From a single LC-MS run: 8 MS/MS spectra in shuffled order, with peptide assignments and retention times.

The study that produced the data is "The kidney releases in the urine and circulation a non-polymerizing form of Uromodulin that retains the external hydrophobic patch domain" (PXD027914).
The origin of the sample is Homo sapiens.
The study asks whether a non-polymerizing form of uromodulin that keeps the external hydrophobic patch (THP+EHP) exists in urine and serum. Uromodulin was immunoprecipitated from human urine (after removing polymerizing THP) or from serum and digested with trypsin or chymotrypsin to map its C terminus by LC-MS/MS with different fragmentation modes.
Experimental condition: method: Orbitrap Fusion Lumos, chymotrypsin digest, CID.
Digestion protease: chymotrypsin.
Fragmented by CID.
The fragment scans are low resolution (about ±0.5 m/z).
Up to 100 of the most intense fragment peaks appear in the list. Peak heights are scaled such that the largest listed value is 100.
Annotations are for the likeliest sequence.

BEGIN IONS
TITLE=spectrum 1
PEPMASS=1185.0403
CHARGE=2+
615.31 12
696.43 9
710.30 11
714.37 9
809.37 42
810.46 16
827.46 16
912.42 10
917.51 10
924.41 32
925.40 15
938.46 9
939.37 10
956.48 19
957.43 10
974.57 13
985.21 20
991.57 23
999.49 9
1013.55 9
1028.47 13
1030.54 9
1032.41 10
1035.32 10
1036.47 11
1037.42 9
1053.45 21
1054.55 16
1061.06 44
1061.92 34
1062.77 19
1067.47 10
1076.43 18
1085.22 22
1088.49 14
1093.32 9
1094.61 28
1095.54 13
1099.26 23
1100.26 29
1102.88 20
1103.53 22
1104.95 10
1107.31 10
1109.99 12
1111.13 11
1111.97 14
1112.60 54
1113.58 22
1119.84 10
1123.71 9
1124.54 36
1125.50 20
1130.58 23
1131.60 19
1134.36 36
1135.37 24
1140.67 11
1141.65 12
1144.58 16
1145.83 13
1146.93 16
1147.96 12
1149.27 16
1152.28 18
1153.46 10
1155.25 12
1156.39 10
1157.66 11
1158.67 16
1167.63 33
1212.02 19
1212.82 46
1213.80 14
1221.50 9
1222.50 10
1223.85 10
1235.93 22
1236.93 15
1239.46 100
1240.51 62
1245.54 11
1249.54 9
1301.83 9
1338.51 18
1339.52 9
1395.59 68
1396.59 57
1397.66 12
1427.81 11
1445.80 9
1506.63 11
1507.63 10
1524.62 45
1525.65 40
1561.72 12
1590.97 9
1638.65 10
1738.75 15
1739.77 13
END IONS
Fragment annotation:
y6	615.31
b7-H2O	714.37
y8	809.37
y8 isotope	810.46
b8-H2O	827.46
y9	924.41
y9 isotope	925.40
b9-H2O	956.48
b9-H2O isotope	957.43
b9	974.57
b10-H2O	1013.55
y10	1053.45
y10 isotope	1054.55
y21++	1085.22
b11-H2O	1112.60
b11-H2O isotope	1113.58
y11	1124.54
y11 isotope	1125.50
b11	1130.58
b11 isotope	1131.60
y12-H2O	1221.50
y12-NH3	1222.50
y12	1239.46
y12 isotope	1240.51
b12	1245.54
y13	1338.51
y13 isotope	1339.52
y14	1395.59
y14 isotope	1396.59
b14	1445.80
y15-H2O	1506.63
y15	1524.62
y15 isotope	1525.65
y17	1738.75
y17 isotope	1739.77
What it could be:
- LSSLTETIEGVDAEDGHGPGEQQ	99%
RT: 83.9 min

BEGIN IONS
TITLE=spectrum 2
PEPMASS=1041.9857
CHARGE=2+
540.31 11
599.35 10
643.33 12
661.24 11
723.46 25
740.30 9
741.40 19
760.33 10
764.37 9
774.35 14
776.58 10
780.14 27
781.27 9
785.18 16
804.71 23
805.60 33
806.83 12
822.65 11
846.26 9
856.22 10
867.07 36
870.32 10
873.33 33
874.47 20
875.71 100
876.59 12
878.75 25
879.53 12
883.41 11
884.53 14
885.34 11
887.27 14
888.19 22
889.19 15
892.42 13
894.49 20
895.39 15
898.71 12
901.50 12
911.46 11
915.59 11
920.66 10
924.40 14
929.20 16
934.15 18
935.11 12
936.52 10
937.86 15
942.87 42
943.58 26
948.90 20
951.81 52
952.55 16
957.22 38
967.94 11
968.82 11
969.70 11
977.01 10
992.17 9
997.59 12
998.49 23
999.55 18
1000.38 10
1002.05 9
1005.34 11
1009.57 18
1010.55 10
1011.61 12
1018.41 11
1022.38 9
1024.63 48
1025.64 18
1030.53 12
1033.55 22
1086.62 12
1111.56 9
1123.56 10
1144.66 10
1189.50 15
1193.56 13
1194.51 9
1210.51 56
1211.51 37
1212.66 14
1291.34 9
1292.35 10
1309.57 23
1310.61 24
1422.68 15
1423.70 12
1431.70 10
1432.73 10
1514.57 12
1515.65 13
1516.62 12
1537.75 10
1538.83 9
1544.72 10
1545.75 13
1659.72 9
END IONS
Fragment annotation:
b6-H2O	643.33
b6	661.24
b7	774.35
b8	873.33
b8 isotope	874.47
y15++	875.71
y7	894.49
b17++	951.81
y16++	957.22
y8	1009.57
y8 isotope	1010.55
y9	1123.56
b11	1189.50
y10	1210.51
y10 isotope	1211.51
y11	1309.57
y12	1422.68
y12 isotope	1423.70
b13	1431.70
b13 isotope	1432.73
y13	1537.75
y13 isotope	1538.83
b14	1544.72
What it could be:
- IGYPDDIVSNDNKLNNEY	99%
RT: 80.8 min

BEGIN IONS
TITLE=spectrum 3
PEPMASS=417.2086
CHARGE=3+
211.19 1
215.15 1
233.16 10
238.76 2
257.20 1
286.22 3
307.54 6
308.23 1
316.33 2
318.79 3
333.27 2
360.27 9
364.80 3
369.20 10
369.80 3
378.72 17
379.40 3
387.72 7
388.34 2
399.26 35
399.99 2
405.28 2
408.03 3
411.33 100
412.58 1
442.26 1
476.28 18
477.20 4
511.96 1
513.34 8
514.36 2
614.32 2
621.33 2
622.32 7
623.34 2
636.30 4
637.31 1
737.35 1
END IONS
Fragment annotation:
y5++	318.79
y6-H2O++	360.27
y6++	369.20
b7-H2O++	378.72
b7++	387.72
prec-H2O+++	411.33
y4	476.28
y4 isotope	477.20
b5	513.34
b5 isotope	514.36
b6	614.32
y5	636.30
y5 isotope	637.31
y6	737.35
What it could be:
- RGDLATC(+57.02)PRGF	99%
RT: 25.3 min

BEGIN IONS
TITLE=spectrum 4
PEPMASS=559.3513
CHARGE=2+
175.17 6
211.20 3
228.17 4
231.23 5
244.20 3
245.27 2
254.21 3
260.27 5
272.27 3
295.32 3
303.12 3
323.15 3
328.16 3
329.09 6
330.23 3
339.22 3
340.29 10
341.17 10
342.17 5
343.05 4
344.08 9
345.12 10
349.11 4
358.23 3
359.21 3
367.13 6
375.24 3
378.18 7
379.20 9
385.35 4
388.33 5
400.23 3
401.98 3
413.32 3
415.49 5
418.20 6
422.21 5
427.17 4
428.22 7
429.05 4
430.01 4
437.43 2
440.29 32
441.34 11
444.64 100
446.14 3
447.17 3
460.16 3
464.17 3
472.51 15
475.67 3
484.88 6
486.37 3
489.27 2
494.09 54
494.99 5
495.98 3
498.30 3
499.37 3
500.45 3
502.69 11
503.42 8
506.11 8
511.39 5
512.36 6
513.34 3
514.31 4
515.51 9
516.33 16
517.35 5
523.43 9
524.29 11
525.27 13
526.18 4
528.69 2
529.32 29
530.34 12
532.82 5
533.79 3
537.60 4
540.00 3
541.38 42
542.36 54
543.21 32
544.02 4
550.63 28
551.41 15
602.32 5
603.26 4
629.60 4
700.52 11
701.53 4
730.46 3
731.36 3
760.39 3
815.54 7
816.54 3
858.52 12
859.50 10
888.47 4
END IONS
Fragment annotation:
b2	175.17
y2	260.27
b3	303.12
y3	388.33
b4-H2O	400.23
b4	418.20
y8++	472.51
b5	489.27
b9++	494.09
y4	516.33
y4 isotope	517.35
prec-H2O++	550.63
b6	602.32
y6	700.52
y6 isotope	701.53
b7	730.46
y7	815.54
y7 isotope	816.54
b8	858.52
What it could be:
- SSKDAIKKKL	99%
RT: 6.0 min

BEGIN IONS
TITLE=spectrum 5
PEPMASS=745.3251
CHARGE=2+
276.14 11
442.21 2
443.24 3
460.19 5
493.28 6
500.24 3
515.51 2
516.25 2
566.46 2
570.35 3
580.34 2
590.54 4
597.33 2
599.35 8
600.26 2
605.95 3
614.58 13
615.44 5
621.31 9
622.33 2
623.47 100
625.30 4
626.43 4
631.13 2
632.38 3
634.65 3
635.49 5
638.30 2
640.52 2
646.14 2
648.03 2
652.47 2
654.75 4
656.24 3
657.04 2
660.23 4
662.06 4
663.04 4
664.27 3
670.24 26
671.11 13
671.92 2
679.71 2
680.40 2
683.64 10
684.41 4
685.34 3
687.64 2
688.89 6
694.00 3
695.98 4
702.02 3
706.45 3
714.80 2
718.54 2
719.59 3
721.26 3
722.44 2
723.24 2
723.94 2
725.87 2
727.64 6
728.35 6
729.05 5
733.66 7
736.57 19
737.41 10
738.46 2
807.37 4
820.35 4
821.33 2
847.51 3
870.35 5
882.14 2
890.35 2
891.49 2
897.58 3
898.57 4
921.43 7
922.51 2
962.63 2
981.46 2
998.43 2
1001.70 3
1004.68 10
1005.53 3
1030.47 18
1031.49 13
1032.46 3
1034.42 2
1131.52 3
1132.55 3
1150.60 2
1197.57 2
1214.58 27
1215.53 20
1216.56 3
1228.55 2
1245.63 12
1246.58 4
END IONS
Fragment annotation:
y2	276.14
b4-NH3	443.24
b4	460.19
y5	660.23
b6	670.24
b6 isotope	671.11
prec-H2O++	736.57
y6	820.35
y6 isotope	821.33
y8	1030.47
y8 isotope	1031.49
y9	1131.52
b10	1214.58
b10 isotope	1215.53
What it could be:
- DNETPIC(+57.02)DRIPC(+57.02)	98%
RT: 55.8 min

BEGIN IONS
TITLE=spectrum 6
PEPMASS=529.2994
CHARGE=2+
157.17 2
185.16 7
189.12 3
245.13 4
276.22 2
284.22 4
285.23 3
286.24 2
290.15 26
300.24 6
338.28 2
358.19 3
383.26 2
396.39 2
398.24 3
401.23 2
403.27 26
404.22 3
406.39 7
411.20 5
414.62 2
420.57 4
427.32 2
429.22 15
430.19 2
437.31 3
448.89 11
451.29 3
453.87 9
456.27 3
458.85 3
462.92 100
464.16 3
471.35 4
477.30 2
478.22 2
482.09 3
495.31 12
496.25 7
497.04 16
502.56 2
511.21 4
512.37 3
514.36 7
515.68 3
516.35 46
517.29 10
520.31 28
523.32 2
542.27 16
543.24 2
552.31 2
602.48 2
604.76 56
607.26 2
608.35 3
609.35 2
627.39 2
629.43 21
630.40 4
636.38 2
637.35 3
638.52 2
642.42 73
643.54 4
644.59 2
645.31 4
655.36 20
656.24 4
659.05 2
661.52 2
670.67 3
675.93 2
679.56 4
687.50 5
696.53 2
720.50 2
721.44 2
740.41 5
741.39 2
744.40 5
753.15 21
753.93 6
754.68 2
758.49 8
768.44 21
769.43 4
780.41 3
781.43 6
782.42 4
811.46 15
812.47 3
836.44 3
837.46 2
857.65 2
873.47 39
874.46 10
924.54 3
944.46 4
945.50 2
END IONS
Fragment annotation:
a2	157.17
b2	185.16
y2	290.15
b3	300.24
a4	401.23
y3	403.27
y3 isotope	404.22
b4-H2O	411.20
b4	429.22
b4 isotope	430.19
b8++	462.92
y4	516.35
y4 isotope	517.29
prec-H2O++	520.31
b5	542.27
b5 isotope	543.24
y5	629.43
y5 isotope	630.40
b6-H2O	637.35
b6	655.36
b6 isotope	656.24
y6	758.49
b7	768.44
b7 isotope	769.43
y7	873.47
y7 isotope	874.46
b8	924.54
y8	944.46
y8 isotope	945.50
What it could be:
- LADEIIIRD	99%
RT: 56.0 min

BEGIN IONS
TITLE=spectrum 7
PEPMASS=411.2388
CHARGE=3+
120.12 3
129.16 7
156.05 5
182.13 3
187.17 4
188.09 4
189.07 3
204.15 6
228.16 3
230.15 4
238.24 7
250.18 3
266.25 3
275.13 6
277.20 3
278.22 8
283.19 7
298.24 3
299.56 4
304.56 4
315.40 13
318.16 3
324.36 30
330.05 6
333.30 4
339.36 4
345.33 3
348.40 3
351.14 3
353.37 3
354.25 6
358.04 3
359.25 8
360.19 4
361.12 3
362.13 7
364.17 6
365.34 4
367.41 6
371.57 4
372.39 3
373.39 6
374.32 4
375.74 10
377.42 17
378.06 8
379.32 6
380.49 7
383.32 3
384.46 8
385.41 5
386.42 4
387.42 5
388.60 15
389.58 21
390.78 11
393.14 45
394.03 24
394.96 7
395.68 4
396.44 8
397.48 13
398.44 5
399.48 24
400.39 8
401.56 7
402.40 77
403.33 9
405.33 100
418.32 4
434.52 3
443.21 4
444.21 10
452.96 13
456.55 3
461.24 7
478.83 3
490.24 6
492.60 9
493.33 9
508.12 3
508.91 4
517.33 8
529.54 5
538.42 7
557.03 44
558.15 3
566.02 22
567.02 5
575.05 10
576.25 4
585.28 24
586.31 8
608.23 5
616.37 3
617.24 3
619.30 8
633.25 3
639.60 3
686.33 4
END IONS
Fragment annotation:
y1	120.12
y6++	324.36
y7++	388.60
prec-H2O+++	405.33
y4	418.32
b9++	492.60
b10++	557.03
b5	585.28
b5 isotope	586.31
b6	686.33
What it could be:
- LREGETKAVKT	99%
RT: 15.0 min

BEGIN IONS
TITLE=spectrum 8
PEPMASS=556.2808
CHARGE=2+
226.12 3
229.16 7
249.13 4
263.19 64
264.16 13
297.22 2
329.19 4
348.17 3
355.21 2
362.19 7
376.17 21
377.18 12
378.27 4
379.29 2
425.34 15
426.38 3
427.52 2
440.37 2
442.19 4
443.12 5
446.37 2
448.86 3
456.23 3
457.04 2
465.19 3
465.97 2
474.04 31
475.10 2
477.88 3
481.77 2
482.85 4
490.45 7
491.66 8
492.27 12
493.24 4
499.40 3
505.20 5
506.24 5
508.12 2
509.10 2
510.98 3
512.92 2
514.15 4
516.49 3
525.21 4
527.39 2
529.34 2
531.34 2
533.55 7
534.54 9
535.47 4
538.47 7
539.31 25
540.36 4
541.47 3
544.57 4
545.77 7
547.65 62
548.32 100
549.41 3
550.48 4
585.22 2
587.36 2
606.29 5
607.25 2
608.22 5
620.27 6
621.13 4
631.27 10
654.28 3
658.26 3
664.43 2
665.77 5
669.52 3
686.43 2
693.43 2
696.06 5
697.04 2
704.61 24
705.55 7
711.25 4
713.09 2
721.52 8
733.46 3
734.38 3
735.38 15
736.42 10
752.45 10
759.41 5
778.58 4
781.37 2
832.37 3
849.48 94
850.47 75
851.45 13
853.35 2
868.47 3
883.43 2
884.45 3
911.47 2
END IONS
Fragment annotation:
y2	263.19
b3-NH3	362.19
y3	377.18
y3 isotope	378.27
b7++	425.34
b8++	474.04
b4	492.27
b4 isotope	493.24
y4	506.24
prec-H2O++	547.65
b5	606.29
b5 isotope	607.25
y5	620.27
b6	735.38
b7-NH3	832.37
b7	849.48
What it could be:
- HLQINENPF	99%
RT: 58.3 min